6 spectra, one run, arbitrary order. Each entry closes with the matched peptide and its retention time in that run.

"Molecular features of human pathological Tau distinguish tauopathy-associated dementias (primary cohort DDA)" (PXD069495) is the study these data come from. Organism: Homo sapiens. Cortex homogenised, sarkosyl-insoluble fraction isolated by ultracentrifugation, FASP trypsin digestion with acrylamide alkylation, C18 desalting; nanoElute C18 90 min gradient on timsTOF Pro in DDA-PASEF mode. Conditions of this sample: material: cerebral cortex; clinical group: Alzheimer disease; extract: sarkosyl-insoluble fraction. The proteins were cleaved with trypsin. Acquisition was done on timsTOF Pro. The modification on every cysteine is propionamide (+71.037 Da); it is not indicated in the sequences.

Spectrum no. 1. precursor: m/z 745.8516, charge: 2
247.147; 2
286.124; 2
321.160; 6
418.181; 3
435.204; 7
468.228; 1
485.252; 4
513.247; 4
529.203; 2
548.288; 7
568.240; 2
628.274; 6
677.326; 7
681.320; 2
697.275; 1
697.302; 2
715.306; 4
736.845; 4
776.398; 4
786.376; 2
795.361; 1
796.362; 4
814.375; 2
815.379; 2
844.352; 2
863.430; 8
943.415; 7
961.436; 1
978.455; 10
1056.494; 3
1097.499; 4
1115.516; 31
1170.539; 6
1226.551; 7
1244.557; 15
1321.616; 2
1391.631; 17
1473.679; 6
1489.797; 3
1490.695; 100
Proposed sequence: VFEHDSVELNCK
Posterior probability: 99%
Assigned peaks:
b2: 247.147
y2: 321.160
y3-NH3: 418.181
y3: 435.204
a4: 485.252
b4: 513.247
int(FEHD): 529.203
y4: 548.288
b5: 628.274
y5: 677.326
b6-H2O: 697.302
b6: 715.306
precursor-H2O(2+): 736.845
y6: 776.398
a7: 786.376
b7-H2O: 796.362
b7: 814.375
b7 13C: 815.379
y7: 863.430
b8: 943.415
y8-NH3: 961.436
y8: 978.455
b9: 1056.494
y9-H2O: 1097.499
y9: 1115.516
b10: 1170.539
y10-H2O: 1226.551
y10: 1244.557
y11: 1391.631
precursor: 1490.695
RT (min): 33.6

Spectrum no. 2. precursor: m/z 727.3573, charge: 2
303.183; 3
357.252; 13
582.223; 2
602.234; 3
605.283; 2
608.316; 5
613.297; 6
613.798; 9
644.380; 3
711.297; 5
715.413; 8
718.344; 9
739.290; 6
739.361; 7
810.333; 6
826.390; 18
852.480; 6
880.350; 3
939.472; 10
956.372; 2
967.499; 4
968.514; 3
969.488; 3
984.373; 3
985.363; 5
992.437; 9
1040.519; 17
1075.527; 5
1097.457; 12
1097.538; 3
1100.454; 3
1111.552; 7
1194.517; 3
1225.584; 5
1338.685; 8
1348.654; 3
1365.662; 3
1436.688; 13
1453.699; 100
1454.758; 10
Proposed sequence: DLEEDHACIPIK
Posterior probability: 99%
Assigned peaks:
y3: 357.252
b5: 602.234
y10(2+): 613.297
y10(2+) 13C: 613.798
y5: 644.380
a6: 711.297
y6: 715.413
precursor-H2O(2+): 718.344
b6: 739.290
b7: 810.333
y7: 852.480
a8: 956.372
y8: 967.499
b8: 984.373
b9: 1097.457
b10: 1194.517
y10: 1225.584
y11: 1338.685
precursor: 1453.699
RT (min): 45.0

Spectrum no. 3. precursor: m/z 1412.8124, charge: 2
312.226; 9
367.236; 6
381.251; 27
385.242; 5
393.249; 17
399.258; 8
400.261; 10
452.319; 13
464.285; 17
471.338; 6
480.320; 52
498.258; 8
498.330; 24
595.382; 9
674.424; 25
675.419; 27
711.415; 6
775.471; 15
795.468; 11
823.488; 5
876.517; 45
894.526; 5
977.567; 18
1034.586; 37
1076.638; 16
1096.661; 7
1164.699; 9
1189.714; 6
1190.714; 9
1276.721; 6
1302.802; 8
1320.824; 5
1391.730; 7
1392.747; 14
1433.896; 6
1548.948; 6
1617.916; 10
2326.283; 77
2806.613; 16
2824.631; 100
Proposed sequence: VVLSVPAEVTVILLDIEGTTTPIAFVK
Posterior probability: 99%
Assigned peaks:
b3: 312.226
b4-H2O: 381.251
y3: 393.249
b4: 399.258
y4: 464.285
b5-H2O: 480.320
int(PAEVT): 498.258
b5: 498.330
b6: 595.382
y6: 674.424
y7: 775.471
b8: 795.468
y8: 876.517
b9: 894.526
y9: 977.567
y10: 1034.586
b11-H2O: 1076.638
b12-H2O: 1189.714
b12-H2O 13C: 1190.714
y12: 1276.721
b13-H2O: 1302.802
b13: 1320.824
y13: 1391.730
b14: 1433.896
b15: 1548.948
y15: 1617.916
precursor: 2824.631
RT (min): 105.3

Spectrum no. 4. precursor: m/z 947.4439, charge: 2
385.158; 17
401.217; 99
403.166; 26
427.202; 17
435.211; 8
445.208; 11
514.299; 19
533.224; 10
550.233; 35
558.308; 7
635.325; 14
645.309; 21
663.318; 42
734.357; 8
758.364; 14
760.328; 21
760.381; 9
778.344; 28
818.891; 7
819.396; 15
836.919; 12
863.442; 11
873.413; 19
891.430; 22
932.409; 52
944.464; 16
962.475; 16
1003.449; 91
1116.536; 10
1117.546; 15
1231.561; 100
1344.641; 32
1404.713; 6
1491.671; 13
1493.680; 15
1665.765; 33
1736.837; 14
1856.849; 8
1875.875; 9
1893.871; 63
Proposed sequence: EVCFIDIACDEIPER
Posterior probability: 99%
Assigned peaks:
b3-H2O: 385.158
y3: 401.217
b3: 403.166
y4: 514.299
b4: 550.233
a5: 635.325
b5-H2O: 645.309
b5: 663.318
y6: 758.364
b6-H2O: 760.328
b6: 778.344
b7-H2O: 873.413
b7: 891.430
y7: 932.409
b8-H2O: 944.464
b8: 962.475
y8: 1003.449
y9: 1116.536
y10: 1231.561
y11: 1344.641
b12: 1493.680
y13: 1665.765
precursor: 1893.871
RT (min): 82.0

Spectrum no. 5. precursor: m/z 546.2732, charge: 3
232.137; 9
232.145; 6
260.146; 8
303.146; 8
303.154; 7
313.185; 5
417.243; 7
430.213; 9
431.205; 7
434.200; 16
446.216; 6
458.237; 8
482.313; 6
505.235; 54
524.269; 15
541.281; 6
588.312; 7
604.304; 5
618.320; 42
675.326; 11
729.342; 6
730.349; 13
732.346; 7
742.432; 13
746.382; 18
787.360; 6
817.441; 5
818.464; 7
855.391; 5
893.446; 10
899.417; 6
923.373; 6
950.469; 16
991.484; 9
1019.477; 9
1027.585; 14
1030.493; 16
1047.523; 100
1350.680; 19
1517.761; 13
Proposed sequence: CICKPGFQLASDGR
Posterior probability: 99%
Assigned peaks:
y2: 232.137
a2: 260.146
int(CK): 303.146
int(QLA): 313.185
y4: 434.200
b7(2+): 446.216
y5: 505.235
y10(2+): 524.269
y11(2+): 588.312
y6: 618.320
y12(2+): 675.326
y7-NH3: 729.342
y7: 746.382
y8: 893.446
y9: 950.469
a8: 991.484
b8: 1019.477
y10-NH3: 1030.493
y10: 1047.523
RT (min): 38.9

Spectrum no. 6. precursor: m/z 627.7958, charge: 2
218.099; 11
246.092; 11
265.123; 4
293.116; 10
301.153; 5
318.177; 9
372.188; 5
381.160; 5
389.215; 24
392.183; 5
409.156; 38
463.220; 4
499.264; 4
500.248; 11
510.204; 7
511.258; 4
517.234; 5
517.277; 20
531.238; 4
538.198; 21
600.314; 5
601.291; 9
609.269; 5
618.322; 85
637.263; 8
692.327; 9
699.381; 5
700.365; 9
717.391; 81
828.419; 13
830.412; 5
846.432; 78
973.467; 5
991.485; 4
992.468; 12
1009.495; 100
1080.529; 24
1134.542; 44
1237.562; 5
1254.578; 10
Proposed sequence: CAYEVTQANGK
Posterior probability: 99%
Assigned peaks:
a2: 218.099
b2: 246.092
int(YE): 293.116
y3-NH3: 301.153
y3: 318.177
y4-NH3: 372.188
a3: 381.160
y4: 389.215
int(YEV): 392.183
b3: 409.156
int(AYEV): 463.220
y5-NH3: 500.248
a4: 510.204
y5: 517.277
b4: 538.198
y6-H2O: 600.314
y6-NH3: 601.291
a5: 609.269
y6: 618.322
b5: 637.263
y7-H2O: 699.381
y7-NH3: 700.365
y7: 717.391
y8-H2O: 828.419
y8: 846.432
y9-H2O: 991.485
y9-NH3: 992.468
y9: 1009.495
y10: 1080.529
precursor: 1254.578
RT (min): 18.9